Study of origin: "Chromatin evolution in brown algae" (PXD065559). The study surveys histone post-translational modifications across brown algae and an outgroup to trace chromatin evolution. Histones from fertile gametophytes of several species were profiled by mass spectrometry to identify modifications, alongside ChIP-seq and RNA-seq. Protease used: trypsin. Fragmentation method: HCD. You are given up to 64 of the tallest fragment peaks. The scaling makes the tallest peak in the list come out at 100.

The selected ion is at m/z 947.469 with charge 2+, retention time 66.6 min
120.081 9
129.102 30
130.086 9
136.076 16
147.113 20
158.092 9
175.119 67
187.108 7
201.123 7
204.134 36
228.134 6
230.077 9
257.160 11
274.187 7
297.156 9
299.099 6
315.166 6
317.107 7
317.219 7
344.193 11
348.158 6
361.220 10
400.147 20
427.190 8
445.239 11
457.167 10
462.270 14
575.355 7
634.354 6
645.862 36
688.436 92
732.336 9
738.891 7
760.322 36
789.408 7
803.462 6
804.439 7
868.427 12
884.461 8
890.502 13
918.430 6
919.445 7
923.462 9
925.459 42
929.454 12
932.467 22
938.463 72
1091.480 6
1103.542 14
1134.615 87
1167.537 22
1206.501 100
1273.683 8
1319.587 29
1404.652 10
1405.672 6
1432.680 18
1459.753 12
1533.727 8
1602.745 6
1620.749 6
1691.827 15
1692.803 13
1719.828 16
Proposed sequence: [Formyl]-SGGSTGERPFSDIITSVR
Chance of being right: 0.80
Interpreted peaks: 175.119 = y1+, 274.187 = y2+, 361.220 = y3+, 462.270 = y4+, 575.355 = y5+, 688.436 = y6+, 803.462 = y7+, 890.502 = y8+, 1134.615 = y10+, 645.862 = y11++, 738.891 = y13++, 789.408 = y14++, 230.077 = b3+, 317.107 = b4+, 760.322 = b8+, 1091.480 = b11+, 1206.501 = b12+, 1319.587 = b13+, 1432.680 = b14+, 1533.727 = b15+, 1620.749 = b16+, 1719.828 = b17+, 158.092 = y1-NH3+, 257.160 = y2-NH3+, 344.193 = y3-NH3+, 445.239 = y4-NH3+, 1273.683 = y11-NH3+, 1459.753 = y13-NH3+, 299.099 = b4-H2O+, 400.147 = b5-H2O+, 457.167 = b6-H2O+, 1602.745 = b16-H2O+, 1691.827 = a17+, 938.463 = p-H2O++, 187.108 = int SV, 120.081 = Imm-F